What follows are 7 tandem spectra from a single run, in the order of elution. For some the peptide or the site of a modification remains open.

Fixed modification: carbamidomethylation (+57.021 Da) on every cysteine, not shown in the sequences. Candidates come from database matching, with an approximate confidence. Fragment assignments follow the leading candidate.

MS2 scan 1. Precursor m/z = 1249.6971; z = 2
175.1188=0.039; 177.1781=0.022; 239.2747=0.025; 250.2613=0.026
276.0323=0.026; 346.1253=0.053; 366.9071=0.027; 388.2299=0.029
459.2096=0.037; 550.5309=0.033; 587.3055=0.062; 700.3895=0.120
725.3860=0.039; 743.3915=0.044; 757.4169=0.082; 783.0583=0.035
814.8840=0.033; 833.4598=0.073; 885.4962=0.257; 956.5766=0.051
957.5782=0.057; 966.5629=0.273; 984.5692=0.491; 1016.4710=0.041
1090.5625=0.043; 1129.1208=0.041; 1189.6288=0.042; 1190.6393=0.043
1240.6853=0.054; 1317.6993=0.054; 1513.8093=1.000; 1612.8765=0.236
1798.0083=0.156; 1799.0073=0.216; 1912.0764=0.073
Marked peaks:
ion	m/z
y1	175.1188
y3	388.2299
y8	833.4598
y10	1090.5625
y11	1189.6288
y12	1317.6993
y14	1513.8093
y15	1612.8765
y17	1798.0083
b5	587.3055
b6	700.3895
b7	757.4169
b8	885.4962
b9	984.5692
b9-18	966.5629
a9	956.5766
prec-17^2+	1240.6853
int SEE	346.1253
int ISEE	459.2096
a9 isotope	957.5782
y11 isotope	1190.6393
y17 isotope	1799.0073
Interpretation: KISEEIGKVPVQVQEAAGFVVNR with an M+1 precursor (very high)
Theoretical neutral mass: 2496.3700 Da
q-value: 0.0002
From protein: 3-hydroxybutyryl-CoA dehydrogenase (HMP0721_1665, E6MHW0)
Taxon: Pseudoramibacter alactolyticus
Order taken from the database: K1-E5, P10-V11, Q14-E15, A16-V20, V21-N22

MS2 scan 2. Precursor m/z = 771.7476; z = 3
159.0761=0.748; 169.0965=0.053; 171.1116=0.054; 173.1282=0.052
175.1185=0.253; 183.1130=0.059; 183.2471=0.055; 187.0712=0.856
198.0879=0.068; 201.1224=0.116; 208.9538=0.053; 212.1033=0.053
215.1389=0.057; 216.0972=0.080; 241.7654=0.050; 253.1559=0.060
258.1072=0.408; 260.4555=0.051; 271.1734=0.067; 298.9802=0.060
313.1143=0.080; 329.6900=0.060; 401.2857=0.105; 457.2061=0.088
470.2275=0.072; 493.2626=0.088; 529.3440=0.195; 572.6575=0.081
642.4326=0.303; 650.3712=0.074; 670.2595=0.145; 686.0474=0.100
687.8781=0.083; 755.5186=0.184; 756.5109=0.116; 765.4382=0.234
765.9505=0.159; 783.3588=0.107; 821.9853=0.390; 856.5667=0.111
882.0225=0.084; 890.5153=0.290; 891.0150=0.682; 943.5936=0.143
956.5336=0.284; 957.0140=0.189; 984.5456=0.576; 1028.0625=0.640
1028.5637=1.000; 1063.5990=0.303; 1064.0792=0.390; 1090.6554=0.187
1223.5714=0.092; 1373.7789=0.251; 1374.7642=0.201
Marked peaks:
ion	m/z
y1	175.1185
y3	401.2857
y4	529.3440
y5	642.4326
y6	755.5186
y7	856.5667
y8	943.5936
y9	1090.6554
y12	1373.7789
y13^2+	765.4382
y14^2+	821.9853
y15^2+	890.5153
y17^2+	984.5456
y18^2+	1028.0625
y19^2+	1063.5990
b2	187.0712
b3	258.1072
b7	670.2595
b8	783.3588
b9^2+	470.2275
y2-17	271.1734
a2	159.0761
int ASG-18	198.0879
int TL	215.1389
int ASG	216.0972
y15^2+ isotope	891.0150
y18^2+ isotope	1028.5637
Interpretation: DAASGMHLRPGEFSTLLQILR with an M+1 precursor (very high)
Theoretical neutral mass: 2311.2107 Da
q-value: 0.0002
From protein: Transcriptional regulator, MarR family (HMP0721_2230, E6MJP5)
Taxon: Pseudoramibacter alactolyticus
Order taken from the database: D1-A2, G5-M6, P10-E12

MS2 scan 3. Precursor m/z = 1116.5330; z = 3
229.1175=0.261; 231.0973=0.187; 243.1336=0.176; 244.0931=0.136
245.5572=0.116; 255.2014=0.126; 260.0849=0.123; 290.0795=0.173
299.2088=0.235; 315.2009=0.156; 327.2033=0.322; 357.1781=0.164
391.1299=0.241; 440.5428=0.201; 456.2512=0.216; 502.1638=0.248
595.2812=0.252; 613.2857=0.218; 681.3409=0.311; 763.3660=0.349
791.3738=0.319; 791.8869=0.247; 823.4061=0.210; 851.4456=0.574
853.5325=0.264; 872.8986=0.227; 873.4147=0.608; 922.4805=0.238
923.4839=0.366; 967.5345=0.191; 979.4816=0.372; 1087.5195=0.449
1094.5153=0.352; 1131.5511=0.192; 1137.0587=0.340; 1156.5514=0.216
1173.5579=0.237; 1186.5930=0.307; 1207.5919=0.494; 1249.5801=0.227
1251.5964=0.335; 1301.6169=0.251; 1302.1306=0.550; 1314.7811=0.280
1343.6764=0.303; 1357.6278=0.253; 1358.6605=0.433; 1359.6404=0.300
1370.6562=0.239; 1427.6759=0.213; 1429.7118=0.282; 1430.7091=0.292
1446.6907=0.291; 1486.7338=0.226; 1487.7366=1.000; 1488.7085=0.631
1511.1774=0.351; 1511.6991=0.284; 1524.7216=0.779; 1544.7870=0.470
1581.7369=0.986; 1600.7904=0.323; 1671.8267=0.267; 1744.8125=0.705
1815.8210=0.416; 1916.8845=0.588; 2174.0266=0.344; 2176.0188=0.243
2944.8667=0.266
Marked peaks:
ion	m/z
y8	979.4816
y9	1094.5153
y10	1207.5919
y11	1370.6562
y12	1427.6759
y13	1524.7216
y14	1581.7369
y14^2+	791.3738
y15	1744.8125
y15^2+	872.8986
y16	1815.8210
y17	1916.8845
y20	2174.0266
y20^2+	1087.5195
y21^2+	1137.0587
y22^2+	1186.5930
y24^2+	1301.6169
b4	327.2033
b5	456.2512
b11	1173.5579
b14	1430.7091
y10-18^2+	595.2812
y25-17^2+	1357.6278
a4	299.2088
int CET	391.1299
Interpretation: GGVLECETEVVSGLTAYGPGYIDESMKDLEK with an M+1 precursor (very high)
Theoretical neutral mass: 3345.5632 Da
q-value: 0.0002
From protein: Formate acetyltransferase (pflB, E6MHQ6)
Taxon: Pseudoramibacter alactolyticus
Order taken from the database: G1-L4, C6-E7, T8-E9, S12-L14, E24-K31

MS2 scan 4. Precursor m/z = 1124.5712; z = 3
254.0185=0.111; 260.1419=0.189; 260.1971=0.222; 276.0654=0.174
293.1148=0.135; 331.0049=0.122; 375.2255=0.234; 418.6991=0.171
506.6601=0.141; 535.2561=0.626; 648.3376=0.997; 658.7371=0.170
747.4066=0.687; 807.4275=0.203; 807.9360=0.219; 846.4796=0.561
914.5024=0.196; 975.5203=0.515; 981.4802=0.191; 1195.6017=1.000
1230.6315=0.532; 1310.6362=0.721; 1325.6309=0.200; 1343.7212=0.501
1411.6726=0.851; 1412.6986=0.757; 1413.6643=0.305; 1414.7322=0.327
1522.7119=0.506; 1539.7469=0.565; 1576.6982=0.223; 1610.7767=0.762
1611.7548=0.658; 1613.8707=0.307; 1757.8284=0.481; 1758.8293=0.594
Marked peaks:
ion	m/z
y2	260.1971
y3	375.2255
y4	535.2561
y5	648.3376
y6	747.4066
y7	846.4796
y8	975.5203
y10	1195.6017
y11	1310.6362
y12	1411.6726
y13	1539.7469
y14	1610.7767
y15	1757.8284
b2	260.1419
b10	914.5024
b14	1230.6315
b15	1343.7212
b16	1414.7322
b18	1613.8707
b18^2+	807.4275
y13-17	1522.7119
int CD	276.0654
int YE	293.1148
b18^2+ isotope	807.9360
y15 isotope	1758.8293
Interpretation: MKVGVIGAGTMGAGIAQAFAQTDGYEVVLCDIK with an M+1 precursor (very high)
Theoretical neutral mass: 3369.6771 Da
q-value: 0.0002
From protein: 3-hydroxybutyryl-CoA dehydrogenase (HMP0721_1665, E6MHW0)
Taxon: Pseudoramibacter alactolyticus
Order taken from the database: M1-K2, V3-T10, M11-G14, Q17-A18, G24-Y25, I32-K33

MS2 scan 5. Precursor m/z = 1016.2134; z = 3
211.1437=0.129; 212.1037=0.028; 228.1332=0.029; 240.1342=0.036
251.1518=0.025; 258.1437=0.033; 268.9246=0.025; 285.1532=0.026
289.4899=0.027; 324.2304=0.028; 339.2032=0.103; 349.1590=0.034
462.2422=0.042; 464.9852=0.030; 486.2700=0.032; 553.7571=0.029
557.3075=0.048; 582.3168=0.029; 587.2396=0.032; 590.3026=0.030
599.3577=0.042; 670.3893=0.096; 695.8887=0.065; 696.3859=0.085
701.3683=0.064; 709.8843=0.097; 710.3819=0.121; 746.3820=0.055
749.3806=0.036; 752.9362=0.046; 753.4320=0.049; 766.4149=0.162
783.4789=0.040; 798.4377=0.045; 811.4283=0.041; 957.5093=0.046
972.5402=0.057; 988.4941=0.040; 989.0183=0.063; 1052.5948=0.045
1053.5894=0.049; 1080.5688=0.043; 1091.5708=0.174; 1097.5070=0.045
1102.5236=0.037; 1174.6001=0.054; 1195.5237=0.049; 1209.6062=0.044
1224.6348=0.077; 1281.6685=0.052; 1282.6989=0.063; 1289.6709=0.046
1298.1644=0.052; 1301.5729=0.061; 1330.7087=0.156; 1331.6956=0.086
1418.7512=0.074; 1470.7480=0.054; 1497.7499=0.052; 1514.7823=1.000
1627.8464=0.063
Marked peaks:
ion	m/z
y6	766.4149
y9	1091.5708
y12	1330.7087
y14	1514.7823
y15	1627.8464
y18^2+	989.0183
y22^2+	1224.6348
y23^2+	1298.1644
y25^2+	1418.7512
b2	211.1437
b3	324.2304
b5	599.3577
b6	670.3893
b7	783.4789
b11	1282.6989
b12^2+	710.3819
y6-17	749.3806
y14-17	1497.7499
y23-17^2+	1289.6709
b9-18	1052.5948
b9-17	1053.5894
b12-18^2+	701.3683
int PAA	240.1342
int HL	251.1518
int PIQ	339.2032
int PIQF	486.2700
int PIQFA	557.3075
Interpretation: IPIQFALTWPN[Deamidated]HLPSPAAPLDFETLTR (moderate) or IPIQFALTWPNHLPSPAAPLDFETLTR with an M+1 precursor (very low)
From protein: 1-deoxy-D-xylulose 5-phosphate reductoisomerase (dxr, E6MJ25)
Taxon: Pseudoramibacter alactolyticus

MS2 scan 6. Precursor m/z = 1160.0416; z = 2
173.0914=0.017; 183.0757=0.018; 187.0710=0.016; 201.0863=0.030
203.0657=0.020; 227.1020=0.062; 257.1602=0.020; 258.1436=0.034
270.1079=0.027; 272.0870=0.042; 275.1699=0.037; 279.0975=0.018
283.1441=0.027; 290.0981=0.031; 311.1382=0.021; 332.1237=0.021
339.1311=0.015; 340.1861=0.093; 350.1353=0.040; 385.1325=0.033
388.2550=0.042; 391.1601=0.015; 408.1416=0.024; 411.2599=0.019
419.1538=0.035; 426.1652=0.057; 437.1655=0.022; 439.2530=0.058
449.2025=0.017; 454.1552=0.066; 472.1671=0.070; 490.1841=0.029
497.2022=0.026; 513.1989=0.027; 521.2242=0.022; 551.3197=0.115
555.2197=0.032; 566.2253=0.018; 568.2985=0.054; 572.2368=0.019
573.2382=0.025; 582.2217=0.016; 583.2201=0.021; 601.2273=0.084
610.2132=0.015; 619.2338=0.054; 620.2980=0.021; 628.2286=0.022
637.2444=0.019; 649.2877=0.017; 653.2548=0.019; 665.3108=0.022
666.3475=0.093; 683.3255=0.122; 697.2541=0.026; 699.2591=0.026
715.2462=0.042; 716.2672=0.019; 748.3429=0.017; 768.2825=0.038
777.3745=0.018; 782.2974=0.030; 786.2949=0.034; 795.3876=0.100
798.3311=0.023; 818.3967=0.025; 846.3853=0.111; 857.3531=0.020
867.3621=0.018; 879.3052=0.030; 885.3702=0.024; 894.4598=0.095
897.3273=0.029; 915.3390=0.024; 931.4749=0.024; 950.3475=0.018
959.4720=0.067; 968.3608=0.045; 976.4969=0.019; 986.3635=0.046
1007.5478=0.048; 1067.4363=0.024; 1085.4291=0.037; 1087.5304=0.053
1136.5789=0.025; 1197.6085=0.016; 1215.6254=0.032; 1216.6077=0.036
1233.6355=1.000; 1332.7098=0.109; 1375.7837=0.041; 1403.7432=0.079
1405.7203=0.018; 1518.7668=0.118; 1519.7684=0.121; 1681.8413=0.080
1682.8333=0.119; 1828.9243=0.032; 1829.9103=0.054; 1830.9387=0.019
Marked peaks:
ion	m/z
y2	275.1699
y3	388.2550
y4	551.3197
y5	666.3475
y6	795.3876
y7	894.4598
y8	1007.5478
y9	1136.5789
y10	1233.6355
y11	1332.7098
y12	1403.7432
y13	1518.7668
y14	1681.8413
y15	1828.9243
b2	201.0863
b5	490.1841
b6	637.2444
b8	915.3390
b9	986.3635
b10	1085.4291
y2-18	257.1602
y2-17	258.1436
y6-18	777.3745
y10-18	1215.6254
y10-17	1216.6077
b2-18	183.0757
b3-18	270.1079
b4-18	385.1325
b5-18	472.1671
b6-18	619.2338
b7-18	782.2974
b8-18	897.3273
b9-18	968.3608
b10-18	1067.4363
a2	173.0914
int DA	187.0710
int SN[Deamidated]	203.0657
int PE	227.1020
int SN[Deamidated]S-18	272.0870
int YD	279.0975
int FY-28	283.1441
int SN[Deamidated]S	290.0981
int FY	311.1382
int N[Deamidated]SF-18	332.1237
int PEI	340.1861
int N[Deamidated]SF	350.1353
int EDY	408.1416
int FYD	426.1652
int SN[Deamidated]SF	437.1655
int VPEI	439.2530
int YDAV	449.2025
int FYDA	497.2022
int N[Deamidated]SFY	513.1989
int EDYL	521.2242
int PEIVE	568.2985
int PEIVED	683.3255
y13 isotope	1519.7684
y14 isotope	1682.8333
Interpretation: EASN[Deamidated]SFYDAVPEIVEDYLQK with an M+1 precursor (high)
Theoretical neutral mass: 2317.0638 Da
From protein: Pyruvate:ferredoxin oxidoreductase (nifJ, E6MEU9)
Taxon: Pseudoramibacter alactolyticus
Order taken from the database: E1-A2, S3-S5, Q19-K20

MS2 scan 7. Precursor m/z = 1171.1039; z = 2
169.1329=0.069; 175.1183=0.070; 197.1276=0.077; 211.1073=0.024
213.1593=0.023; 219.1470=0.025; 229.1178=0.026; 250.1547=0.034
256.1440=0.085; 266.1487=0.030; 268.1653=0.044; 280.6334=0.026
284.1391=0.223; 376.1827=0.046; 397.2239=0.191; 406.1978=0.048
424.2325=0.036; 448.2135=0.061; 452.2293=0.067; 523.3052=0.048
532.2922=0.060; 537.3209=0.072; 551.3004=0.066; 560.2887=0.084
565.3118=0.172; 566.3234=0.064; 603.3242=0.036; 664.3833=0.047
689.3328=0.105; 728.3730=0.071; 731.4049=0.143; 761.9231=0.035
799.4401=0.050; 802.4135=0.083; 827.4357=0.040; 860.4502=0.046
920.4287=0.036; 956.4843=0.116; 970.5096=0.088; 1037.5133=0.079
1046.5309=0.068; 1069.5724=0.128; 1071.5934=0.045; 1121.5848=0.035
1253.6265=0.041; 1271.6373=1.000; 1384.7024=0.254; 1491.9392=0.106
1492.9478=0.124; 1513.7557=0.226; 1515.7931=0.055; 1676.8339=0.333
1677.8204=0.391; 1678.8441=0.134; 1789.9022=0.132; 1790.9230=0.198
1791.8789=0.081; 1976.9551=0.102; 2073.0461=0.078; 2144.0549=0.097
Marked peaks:
ion	m/z
y1	175.1183
y4	448.2135
y7	731.4049
y8	860.4502
y9	1046.5309
y11	1271.6373
y12	1384.7024
y13	1513.7557
y14	1676.8339
y15	1789.9022
y17	2073.0461
y18	2144.0549
b2	197.1276
b3	268.1653
b5	551.3004
b6	664.3833
b7	827.4357
b8	956.4843
b9	1069.5724
y11-18	1253.6265
b3-18	250.1547
a2	169.1329
a5	523.3052
int PW-28	256.1440
int PAP	266.1487
int PW	284.1391
int PWL	397.2239
int LYE	406.1978
int PAPW	452.2293
int PWLY	560.2887
int PAPWL	565.3118
int PWLYE	689.3328
int PAPWLY	728.3730
int PWLYEL	802.4135
Interpretation: VPAPWLYELPQWEGILSADR with an M+1 precursor (very high)
Theoretical neutral mass: 2339.1950 Da
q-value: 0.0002
From protein: SEC-C domain-containing protein (HMP0721_1589, E6MI56)
Taxon: Pseudoramibacter alactolyticus
Order taken from the database: V1-P2, P4-W5, P10-Q11, G14-L16, S17-D19

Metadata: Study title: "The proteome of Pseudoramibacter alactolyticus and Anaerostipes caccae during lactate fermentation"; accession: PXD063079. The study's record names Anaerostipes caccae and Pseudoramibacter alactolyticus. Proteomics of the chain-elongating bacteria Pseudoramibacter alactolyticus and Anaerostipes caccae grown on lactate with added acetate. For P. alactolyticus, the effect of leaving out acetate on the soluble proteome was also tested by comparing cultures grown on lactate with and without acetate. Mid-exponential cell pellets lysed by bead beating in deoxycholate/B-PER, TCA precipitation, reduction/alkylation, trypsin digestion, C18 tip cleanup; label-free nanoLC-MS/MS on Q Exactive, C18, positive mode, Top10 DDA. Conditions of this sample: material: cells; time: mid-exponential phase. Digestion: trypsin. Precursors were fragmented using HCD; instrument: Q Exactive.